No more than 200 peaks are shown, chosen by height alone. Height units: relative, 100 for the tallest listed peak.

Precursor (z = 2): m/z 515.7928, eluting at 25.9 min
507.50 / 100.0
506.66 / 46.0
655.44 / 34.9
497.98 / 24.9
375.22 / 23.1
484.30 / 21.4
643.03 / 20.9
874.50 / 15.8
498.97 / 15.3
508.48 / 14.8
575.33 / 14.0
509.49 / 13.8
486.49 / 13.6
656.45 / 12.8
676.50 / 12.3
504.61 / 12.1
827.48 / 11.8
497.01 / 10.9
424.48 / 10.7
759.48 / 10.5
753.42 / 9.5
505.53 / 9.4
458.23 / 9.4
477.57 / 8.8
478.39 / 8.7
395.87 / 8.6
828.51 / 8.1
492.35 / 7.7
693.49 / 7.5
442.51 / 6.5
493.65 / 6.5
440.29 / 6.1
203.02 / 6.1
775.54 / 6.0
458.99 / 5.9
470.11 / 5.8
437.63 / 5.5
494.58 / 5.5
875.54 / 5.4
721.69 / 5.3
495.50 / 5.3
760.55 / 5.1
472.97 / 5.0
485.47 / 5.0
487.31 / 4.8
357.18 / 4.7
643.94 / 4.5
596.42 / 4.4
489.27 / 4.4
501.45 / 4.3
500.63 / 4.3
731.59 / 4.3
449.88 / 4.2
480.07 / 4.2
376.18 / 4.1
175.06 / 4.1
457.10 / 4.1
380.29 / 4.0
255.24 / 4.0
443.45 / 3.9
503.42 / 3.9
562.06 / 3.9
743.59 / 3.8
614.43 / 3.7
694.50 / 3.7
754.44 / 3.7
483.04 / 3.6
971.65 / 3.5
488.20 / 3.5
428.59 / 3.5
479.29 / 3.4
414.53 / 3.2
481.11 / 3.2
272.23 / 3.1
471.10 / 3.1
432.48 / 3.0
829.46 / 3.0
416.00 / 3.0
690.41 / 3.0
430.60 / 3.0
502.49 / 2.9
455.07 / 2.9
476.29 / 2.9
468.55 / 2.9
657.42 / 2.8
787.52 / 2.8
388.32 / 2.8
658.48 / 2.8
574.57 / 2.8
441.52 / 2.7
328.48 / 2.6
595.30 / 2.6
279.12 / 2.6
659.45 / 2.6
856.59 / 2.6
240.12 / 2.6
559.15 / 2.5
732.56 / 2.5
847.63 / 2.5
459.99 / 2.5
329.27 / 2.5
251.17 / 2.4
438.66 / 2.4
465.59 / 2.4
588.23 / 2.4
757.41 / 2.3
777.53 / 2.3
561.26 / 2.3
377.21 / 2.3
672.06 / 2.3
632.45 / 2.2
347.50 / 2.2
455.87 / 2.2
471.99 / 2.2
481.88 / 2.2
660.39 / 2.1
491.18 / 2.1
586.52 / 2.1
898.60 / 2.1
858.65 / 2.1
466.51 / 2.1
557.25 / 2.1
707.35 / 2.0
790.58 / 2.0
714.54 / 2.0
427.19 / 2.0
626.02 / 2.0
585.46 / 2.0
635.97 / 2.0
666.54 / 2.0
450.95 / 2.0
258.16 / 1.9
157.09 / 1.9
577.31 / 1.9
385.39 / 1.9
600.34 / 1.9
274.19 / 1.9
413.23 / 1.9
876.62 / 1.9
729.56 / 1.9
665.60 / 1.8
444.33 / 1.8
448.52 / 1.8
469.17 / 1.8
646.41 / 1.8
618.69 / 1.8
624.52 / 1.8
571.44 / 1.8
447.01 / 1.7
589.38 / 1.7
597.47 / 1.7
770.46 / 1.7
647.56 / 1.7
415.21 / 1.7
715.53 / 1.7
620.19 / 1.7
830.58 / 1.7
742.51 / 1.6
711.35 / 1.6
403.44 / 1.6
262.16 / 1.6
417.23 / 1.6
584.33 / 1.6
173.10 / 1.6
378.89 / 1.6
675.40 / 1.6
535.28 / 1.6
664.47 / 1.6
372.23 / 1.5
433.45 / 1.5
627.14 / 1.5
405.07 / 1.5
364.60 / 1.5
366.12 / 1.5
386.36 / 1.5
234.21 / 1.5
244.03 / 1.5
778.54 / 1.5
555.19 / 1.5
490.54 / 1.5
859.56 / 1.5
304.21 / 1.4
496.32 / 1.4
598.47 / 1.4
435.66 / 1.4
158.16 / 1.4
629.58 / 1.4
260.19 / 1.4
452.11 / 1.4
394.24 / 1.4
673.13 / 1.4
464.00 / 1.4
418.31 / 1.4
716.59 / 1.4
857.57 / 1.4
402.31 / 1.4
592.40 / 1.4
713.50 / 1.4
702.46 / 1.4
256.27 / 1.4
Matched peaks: y1 = 175.06, y3 = 375.22, y5 = 575.33, y7 = 874.50, p-H2O^2+ = 506.66, y3 isotope = 376.18, y7 isotope = 875.54
Proposed peptide: RWLAESLR 70%
Observed mass: 1029.571 Da

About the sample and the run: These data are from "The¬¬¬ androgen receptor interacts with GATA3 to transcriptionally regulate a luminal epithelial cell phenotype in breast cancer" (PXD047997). Organism(s): Homo sapiens. Sample details: material: breast cancer cell line chromatin; extract: chromatin immunoprecipitation (RIME). Digestion protease: trypsin. Setup: LTQ Orbitrap Velos, CID. Low-resolution MS/MS; allow 0.5 m/z on fragment masses.